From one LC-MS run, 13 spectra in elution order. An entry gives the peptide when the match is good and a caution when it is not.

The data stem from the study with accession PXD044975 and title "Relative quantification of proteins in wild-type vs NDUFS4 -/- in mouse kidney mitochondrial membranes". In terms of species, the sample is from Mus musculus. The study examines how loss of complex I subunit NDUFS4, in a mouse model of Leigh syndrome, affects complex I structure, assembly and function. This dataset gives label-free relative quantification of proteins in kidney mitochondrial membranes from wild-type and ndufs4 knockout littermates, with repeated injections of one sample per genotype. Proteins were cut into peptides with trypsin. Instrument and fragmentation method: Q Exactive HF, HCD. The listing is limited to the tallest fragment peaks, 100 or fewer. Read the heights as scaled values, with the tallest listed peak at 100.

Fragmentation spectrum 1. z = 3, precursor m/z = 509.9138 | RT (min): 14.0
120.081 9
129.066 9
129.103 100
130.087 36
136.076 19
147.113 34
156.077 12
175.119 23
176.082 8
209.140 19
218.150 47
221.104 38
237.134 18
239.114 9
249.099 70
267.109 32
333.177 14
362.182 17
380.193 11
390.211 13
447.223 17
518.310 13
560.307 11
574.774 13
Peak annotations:
y1 +K: 147.11
y2 +A: 218.15
y3 +N(deam): 333.18
y4 +N: 447.22
y5 +L: 560.31
y10 2+: 574.77
b2 +EH: 267.11
b3 +L: 380.19
y1-H2O: 129.10
y1-NH3: 130.09
b2-H2O: 249.10
b3-H2O: 362.18
a2: 239.11
Possible identities:
* EHLTDEDKLNN(deam)AK (confidence 0.95)
Mods: deamidation on N11
Precursor mass error: -1.1 ppm
Neutral mass: 1526.720 Da

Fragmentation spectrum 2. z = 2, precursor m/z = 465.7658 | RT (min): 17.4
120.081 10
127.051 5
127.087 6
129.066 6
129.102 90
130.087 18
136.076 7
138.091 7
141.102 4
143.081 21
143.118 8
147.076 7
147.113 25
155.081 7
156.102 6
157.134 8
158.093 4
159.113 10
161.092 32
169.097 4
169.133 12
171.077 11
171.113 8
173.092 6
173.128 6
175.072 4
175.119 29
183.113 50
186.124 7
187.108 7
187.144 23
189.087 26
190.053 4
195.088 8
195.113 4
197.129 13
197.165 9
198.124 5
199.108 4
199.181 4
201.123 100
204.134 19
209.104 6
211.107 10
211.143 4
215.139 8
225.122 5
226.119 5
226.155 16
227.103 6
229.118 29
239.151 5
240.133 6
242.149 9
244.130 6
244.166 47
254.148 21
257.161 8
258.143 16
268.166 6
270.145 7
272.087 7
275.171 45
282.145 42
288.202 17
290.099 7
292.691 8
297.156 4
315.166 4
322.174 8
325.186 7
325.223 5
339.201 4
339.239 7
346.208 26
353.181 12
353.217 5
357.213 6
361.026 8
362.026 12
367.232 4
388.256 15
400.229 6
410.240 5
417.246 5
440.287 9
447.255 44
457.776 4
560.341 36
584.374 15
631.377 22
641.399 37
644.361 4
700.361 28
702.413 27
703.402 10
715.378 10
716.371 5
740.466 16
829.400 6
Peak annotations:
y1 +K: 147.11
y2 +G: 204.13
y3 +A: 275.17
y4 +A: 346.21
y5 +T: 447.26
y6 +L: 560.34
y7 +A: 631.38
y8 +A: 702.41
b2 +EV: 229.12
y1-H2O: 129.10
y1-NH3: 130.09
y2-H2O: 186.12
y2-NH3: 187.11
y3-H2O: 257.16
y3-NH3: 258.14
b2-H2O: 211.11
b3-H2O: 282.15
b4-H2O: 353.18
a2: 201.12
internal TAA-H2O: 226.12
internal VAA: 242.15
internal TAA: 244.13
internal AALT: 357.21
Possible identities:
* EVAALTAAGK (confidence 0.99)
Mods: none
Precursor mass error: -1.2 ppm
Neutral mass: 929.517 Da
Cleavage: one end was not made by the enzyme

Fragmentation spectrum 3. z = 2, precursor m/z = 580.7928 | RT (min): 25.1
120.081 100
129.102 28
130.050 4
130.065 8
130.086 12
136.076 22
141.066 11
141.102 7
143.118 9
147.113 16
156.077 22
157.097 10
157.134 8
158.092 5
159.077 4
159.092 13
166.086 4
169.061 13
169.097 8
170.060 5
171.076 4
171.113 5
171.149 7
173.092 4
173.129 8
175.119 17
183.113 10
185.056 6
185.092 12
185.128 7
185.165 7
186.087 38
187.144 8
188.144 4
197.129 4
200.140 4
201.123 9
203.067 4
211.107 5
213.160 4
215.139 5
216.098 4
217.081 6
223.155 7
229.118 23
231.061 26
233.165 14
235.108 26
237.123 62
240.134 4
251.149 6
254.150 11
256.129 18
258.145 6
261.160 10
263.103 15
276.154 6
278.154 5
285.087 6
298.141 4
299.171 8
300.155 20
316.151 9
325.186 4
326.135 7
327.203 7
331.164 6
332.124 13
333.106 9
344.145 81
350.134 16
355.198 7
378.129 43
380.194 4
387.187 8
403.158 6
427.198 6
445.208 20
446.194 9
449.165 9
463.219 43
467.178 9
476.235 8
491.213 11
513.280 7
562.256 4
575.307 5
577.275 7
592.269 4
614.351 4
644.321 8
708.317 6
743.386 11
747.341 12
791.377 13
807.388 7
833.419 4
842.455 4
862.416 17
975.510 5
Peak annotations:
y1 +K: 147.11
y2 +E: 276.15
y4 +AE: 476.24
y5 +V: 575.31
y7 +SE: 791.38
y8 +A: 862.42
b2 +AN: 186.09
b3 +I: 299.17
y1-H2O: 129.10
y1-NH3: 130.09
y2-H2O: 258.15
y3-H2O: 387.19
b2-NH3: 169.06
a2: 158.09
Possible identities:
* ANIASEVAEEK (confidence 0.90)
Mods: none
Precursor mass error: -0.9 ppm
Neutral mass: 1159.571 Da
Cleavage: one end was not made by the enzyme

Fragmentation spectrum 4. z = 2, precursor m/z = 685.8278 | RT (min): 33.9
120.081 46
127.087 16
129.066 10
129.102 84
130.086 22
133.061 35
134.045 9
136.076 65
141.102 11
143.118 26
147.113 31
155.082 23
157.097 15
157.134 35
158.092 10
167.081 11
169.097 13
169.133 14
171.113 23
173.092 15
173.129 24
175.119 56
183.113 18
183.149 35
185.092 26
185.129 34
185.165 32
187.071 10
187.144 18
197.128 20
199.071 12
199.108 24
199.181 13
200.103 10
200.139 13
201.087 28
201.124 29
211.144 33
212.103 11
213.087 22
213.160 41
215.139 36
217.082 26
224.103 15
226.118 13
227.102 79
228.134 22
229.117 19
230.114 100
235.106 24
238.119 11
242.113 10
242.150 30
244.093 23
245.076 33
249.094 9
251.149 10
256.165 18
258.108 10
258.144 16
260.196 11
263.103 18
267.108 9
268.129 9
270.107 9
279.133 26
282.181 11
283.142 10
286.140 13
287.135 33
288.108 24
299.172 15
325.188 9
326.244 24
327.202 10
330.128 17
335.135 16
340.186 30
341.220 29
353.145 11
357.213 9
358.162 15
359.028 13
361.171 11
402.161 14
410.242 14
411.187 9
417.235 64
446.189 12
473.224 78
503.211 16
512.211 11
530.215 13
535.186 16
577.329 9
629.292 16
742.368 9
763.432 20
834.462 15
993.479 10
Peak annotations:
y1 +N: 133.06
y2 +P: 230.11
y3 +G: 287.14
y4 +D: 402.16
y5 +Q: 530.22
y6 +V: 629.29
b2 +AL: 185.13
b3 +A: 256.17
b7: 742.37
y2-H2O: 212.10
y2-NH3: 213.09
y3-NH3: 270.11
y5-H2O: 512.21
a2: 157.13
Possible identities:
* ALAEEVEVQDGPN (confidence 0.99)
Mods: none
Precursor mass error: +3.6 ppm
Neutral mass: 1369.641 Da
Cleavage: one end was not made by the enzyme

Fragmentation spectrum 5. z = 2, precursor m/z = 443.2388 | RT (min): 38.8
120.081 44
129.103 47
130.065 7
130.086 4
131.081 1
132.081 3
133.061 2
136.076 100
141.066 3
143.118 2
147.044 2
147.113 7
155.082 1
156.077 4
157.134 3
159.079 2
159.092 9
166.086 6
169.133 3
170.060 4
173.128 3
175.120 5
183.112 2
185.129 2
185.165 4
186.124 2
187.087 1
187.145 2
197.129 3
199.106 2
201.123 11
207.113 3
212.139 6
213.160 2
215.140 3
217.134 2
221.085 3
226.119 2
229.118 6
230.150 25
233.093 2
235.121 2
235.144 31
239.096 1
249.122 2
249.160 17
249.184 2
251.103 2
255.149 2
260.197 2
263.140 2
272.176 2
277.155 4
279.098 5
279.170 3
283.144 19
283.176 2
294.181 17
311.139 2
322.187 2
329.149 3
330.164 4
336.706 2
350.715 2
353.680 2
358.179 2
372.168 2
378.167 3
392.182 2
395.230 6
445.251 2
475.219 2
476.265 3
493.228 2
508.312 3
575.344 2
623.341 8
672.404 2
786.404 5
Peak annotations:
y1 +F: 166.09
y2 +K: 294.18
y3 +T: 395.23
y4 +L: 508.31
y5 +D: 623.34
y6 +Y: 786.40
b2 +VY: 263.14
b3 +D: 378.17
y2-NH3: 277.16
a2: 235.14
internal LT-CO: 187.15
internal LT-H2O: 197.13
internal DL-CO: 201.12
internal TK-H2O: 212.14
internal LT: 215.14
internal DL: 229.12
internal TK: 230.15
internal YD-CO: 251.10
internal YD: 279.10
internal DLT: 330.16
internal YDL: 392.18
internal YDLT: 493.23
immonium F: 120.08
immonium Y: 136.08
Possible identities:
* VYDLTKF (confidence 0.90)
Mods: none
Precursor mass error: -1.5 ppm
Neutral mass: 884.463 Da
Cleavage: one end was not made by the enzyme

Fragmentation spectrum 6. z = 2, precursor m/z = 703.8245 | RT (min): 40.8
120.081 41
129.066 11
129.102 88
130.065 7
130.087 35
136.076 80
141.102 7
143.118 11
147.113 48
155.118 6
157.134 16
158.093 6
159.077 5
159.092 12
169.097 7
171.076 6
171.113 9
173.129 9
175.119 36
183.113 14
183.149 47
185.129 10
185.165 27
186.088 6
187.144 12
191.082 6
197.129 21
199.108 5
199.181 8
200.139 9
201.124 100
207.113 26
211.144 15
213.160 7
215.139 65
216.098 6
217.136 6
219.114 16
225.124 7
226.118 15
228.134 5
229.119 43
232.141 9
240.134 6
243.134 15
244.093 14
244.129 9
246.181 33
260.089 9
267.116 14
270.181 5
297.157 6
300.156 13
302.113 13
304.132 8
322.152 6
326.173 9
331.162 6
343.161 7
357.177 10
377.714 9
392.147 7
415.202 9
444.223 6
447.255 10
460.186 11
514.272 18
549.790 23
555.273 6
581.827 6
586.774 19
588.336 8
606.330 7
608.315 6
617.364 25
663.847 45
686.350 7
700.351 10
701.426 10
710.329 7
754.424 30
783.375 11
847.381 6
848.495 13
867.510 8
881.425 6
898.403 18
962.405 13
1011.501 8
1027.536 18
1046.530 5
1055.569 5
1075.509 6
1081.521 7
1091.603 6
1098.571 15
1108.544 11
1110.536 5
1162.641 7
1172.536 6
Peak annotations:
y1 +R: 175.12
y5: 700.35
y6 +M(ox): 847.38
y7 +D: 962.41
y9 +PL: 1172.54
y9 2+: 586.77
y1-NH3: 158.09
y6-CH4SO: 783.38
y7-CH4SO: 898.40
y9-CH4SO: 1108.54
a2: 207.11
immonium F: 120.08
immonium Y: 136.08
Possible identities:
* AYPLDM(ox)SQYFR (confidence 0.85)
Mods: oxidation on M6
Precursor mass error: +0.6 ppm
Neutral mass: 1405.634 Da
Cleavage: one end was not made by the enzyme

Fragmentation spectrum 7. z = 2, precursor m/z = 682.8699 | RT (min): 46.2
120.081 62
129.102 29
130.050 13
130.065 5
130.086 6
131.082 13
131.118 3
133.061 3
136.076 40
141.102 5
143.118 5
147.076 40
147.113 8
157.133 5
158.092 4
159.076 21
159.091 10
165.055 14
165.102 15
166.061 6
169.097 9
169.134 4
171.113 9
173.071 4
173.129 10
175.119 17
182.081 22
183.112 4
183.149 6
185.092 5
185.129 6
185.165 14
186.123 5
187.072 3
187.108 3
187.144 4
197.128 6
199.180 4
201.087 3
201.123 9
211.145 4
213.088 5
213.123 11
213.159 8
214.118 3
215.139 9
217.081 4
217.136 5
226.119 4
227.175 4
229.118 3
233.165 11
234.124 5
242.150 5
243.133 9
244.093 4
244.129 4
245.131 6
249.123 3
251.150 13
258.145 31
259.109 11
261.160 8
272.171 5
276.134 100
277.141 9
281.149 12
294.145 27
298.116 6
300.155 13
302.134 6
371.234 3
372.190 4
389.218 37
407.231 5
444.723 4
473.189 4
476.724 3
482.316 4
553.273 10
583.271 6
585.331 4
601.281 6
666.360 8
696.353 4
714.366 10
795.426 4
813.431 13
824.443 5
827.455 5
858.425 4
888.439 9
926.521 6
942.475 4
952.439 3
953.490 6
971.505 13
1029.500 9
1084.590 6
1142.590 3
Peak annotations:
y1 +Y: 182.08
y2 +V: 281.15
b2 +SA: 159.08
b3 +V: 258.15
b8: 858.43
b9 +L: 971.51
b10 +L: 1084.59
b9-H2O: 953.49
a2: 131.08
immonium Y: 136.08
Possible identities:
* SAVLEDDKLLVY (confidence 0.80)
Neutral mass: 1363.725 Da

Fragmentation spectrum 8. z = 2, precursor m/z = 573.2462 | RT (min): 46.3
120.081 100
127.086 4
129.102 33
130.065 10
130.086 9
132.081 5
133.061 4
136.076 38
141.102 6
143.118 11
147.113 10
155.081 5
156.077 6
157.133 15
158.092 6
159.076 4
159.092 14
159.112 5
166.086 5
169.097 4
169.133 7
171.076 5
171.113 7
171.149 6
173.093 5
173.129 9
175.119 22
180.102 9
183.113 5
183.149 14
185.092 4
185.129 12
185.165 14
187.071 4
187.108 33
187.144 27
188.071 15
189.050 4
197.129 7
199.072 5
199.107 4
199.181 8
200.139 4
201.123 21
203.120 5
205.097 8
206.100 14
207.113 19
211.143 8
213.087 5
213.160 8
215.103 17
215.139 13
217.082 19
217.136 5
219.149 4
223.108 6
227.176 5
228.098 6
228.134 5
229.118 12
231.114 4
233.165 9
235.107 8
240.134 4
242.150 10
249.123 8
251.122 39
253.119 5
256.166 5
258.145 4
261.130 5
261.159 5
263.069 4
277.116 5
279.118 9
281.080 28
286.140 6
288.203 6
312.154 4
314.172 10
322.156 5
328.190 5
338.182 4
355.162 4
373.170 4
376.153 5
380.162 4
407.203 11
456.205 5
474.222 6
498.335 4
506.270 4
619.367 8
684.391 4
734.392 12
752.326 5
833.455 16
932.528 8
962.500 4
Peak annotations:
y2 +M(ox)D: 281.08
b2 +MF: 279.12
b3 +T: 380.16
b7: 752.33
y2-CH4SO: 217.08
y2-H2O: 263.07
y3-H2O: 376.15
a2: 251.12
immonium F: 120.08
Possible identities:
* MFTSGIDLM(ox)D (confidence 0.40)
Neutral mass: 1144.478 Da

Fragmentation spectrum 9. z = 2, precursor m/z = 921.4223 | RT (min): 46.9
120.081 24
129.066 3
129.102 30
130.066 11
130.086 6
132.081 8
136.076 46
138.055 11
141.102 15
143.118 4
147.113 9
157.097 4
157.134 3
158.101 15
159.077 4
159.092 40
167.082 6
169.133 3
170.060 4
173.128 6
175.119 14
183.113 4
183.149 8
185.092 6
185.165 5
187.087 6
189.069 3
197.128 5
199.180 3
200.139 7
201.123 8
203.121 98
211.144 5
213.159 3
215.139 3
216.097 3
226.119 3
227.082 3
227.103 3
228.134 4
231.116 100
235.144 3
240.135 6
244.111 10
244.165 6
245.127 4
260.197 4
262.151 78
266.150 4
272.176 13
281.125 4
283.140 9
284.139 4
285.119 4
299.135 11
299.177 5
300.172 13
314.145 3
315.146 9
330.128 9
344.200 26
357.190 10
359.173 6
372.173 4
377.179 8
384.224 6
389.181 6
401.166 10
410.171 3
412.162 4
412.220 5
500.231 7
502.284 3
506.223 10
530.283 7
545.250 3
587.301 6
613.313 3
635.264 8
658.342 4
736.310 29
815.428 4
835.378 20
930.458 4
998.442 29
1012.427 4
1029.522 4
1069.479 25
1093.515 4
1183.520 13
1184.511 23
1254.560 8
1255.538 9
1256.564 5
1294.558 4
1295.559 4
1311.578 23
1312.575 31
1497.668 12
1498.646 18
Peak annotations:
y1 +R: 175.12
y2 +S: 262.15
y3 +D: 377.18
y4 +E: 506.22
y5 +E: 635.26
y6 +T: 736.31
y7 +V: 835.38
y8 +Y: 998.44
y9 +A: 1069.48
y10 +N(deam): 1184.51
y11 +A: 1255.54
y12 +G: 1312.58
y13 +W: 1498.65
b2 +MV: 231.12
b3 +I: 344.20
b4 +W: 530.28
b5 +G: 587.30
b6 +A: 658.34
y2-NH3: 245.13
y12-H2O: 1294.56
a2: 203.12
a4: 502.28
internal GA: 129.07
internal VT-CO: 173.13
internal VT-H2O: 183.11
internal VI-CO: 185.17
internal VT: 201.12
internal VI: 213.16
internal IW-CO: 272.18
internal IW: 300.17
internal WGA: 315.15
internal IWG: 357.19
immonium Y: 136.08
immonium W: 159.09
y12-H2O isotope: 1295.56
Possible identities:
* MVIWGAN(deam)AYVTEEDSR (confidence 0.99)
Mods: deamidation on N7
Precursor mass error: -0.1 ppm
Neutral mass: 1840.830 Da

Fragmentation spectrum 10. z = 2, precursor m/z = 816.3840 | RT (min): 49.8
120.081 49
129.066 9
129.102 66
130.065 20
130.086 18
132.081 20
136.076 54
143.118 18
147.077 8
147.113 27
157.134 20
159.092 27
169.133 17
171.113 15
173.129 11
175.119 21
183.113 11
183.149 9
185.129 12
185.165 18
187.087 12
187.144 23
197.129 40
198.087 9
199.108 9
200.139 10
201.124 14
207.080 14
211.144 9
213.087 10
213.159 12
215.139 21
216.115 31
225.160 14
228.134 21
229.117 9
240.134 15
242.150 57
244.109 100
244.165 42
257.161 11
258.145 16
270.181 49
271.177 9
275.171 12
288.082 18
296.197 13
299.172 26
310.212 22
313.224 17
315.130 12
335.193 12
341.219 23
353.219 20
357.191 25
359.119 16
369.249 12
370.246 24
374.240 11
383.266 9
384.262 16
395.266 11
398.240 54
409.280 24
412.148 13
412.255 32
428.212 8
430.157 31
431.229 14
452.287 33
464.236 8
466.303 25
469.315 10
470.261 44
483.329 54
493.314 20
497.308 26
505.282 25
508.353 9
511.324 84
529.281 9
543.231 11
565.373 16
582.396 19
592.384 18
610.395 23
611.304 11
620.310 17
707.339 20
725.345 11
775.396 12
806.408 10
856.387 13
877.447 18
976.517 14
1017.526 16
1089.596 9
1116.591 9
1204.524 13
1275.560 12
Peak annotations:
y1 +K: 147.11
y3 +TS: 335.19
y4 +E: 464.24
y5 +F: 611.30
y6 +N: 725.35
y7 +M: 856.39
y10 +GYQ: 1204.52
y11 +A: 1275.56
b2 +GW: 244.11
b3 +L: 357.19
y1-H2O: 129.10
y1-NH3: 130.09
y6-H2O: 707.34
a2: 216.12
internal LAG: 242.15
immonium F: 120.08
immonium Y: 136.08
immonium W: 159.09
Possible identities:
* GWLAGYQMNFETSK (confidence 0.99)
Mods: none
Precursor mass error: +5.2 ppm
Neutral mass: 1630.753 Da
Cleavage: one end was not made by the enzyme

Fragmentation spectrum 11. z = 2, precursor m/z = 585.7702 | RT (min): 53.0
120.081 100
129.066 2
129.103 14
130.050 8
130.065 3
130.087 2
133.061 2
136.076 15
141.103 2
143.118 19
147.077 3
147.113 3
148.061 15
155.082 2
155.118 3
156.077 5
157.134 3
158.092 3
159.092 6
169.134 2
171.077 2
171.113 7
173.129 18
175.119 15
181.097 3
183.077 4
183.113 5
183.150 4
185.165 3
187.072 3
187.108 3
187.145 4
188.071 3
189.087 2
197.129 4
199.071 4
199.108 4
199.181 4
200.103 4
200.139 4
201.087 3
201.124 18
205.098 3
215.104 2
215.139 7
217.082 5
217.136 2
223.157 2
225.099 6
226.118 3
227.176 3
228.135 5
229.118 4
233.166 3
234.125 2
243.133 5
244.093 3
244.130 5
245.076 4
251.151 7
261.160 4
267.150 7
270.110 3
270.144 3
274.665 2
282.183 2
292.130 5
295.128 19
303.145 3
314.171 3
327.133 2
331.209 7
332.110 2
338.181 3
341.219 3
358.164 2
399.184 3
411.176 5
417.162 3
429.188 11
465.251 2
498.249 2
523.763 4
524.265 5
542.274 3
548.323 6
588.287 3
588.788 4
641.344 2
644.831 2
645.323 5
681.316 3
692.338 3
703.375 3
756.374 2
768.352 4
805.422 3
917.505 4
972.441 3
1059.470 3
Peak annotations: no ion series assigned
Possible identities: unassigned
Neutral mass: 1169.526 Da

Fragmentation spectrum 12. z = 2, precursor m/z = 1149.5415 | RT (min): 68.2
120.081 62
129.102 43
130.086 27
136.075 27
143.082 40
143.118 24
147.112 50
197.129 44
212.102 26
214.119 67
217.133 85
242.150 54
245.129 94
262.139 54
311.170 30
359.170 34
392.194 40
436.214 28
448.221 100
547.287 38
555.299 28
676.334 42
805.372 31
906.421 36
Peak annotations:
y1 +K: 147.11
y2 +D: 262.14
y3 +W: 448.22
y4 +V: 547.29
y5 +E: 676.33
y6 +E: 805.37
y7 +T: 906.42
b2 +AA: 143.08
b3 +V: 242.15
y1-H2O: 129.10
y1-NH3: 130.09
internal NP: 212.10
internal VN: 214.12
internal PF-CO: 217.13
internal PF: 245.13
internal VNP: 311.17
internal NPF: 359.17
internal PFF: 392.19
immonium F: 120.08
Possible identities:
* AAVNPFFGNLM(ox)DVTEEVWDK (confidence 0.90)
Mods: oxidation on M11
Precursor mass error: +0.4 ppm
Neutral mass: 2297.068 Da
Cleavage: one end was not made by the enzyme

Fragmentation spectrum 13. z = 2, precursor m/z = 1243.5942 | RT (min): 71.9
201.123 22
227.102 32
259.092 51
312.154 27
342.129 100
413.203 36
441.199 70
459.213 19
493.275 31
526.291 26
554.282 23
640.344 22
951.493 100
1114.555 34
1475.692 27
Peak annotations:
y4: 493.28
y5 +F: 640.34
y8 +PDV: 951.49
y9 +Y: 1114.56
b2 +EE: 259.09
b4-H2O: 441.20
internal VT: 201.12
internal PE: 227.10
internal PDV: 312.15
internal PED: 342.13
internal PEDVL: 554.28
Possible identities:
* EEVTPEDVLSAAMYPDVFAQFK (confidence 0.90)
Mods: none
Precursor mass error: +0.6 ppm
Neutral mass: 2485.174 Da
Cleavage: one end was not made by the enzyme